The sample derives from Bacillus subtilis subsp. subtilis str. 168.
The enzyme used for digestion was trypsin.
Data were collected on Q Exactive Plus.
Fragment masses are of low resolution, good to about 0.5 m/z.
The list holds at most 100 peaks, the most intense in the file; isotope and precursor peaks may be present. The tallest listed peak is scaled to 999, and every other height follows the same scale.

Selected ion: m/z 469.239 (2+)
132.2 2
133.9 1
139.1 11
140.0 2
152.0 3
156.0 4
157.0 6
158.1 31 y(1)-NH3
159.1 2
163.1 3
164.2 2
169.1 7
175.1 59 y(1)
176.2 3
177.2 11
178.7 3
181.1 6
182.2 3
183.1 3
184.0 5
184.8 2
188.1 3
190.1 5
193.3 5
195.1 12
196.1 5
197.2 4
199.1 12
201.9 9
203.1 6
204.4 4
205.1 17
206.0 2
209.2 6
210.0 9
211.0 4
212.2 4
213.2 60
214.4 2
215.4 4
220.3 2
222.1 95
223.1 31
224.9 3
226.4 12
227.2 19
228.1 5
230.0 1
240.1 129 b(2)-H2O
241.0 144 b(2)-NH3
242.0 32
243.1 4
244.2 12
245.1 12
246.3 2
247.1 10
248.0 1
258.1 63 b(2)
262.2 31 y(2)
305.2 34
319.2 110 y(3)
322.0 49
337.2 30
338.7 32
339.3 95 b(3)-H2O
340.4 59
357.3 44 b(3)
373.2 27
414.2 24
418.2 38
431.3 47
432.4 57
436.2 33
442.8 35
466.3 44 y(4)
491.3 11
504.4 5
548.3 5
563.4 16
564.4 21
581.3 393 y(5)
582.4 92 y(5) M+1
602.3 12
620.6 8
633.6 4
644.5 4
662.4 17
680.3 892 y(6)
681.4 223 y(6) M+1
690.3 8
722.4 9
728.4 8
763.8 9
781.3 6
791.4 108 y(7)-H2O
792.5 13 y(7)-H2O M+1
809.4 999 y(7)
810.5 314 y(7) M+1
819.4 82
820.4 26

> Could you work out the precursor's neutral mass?
936.463 Da = 2 × (m/z − 1.00728).

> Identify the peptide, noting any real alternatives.
KEVDFGSR
Probability correct: 0.99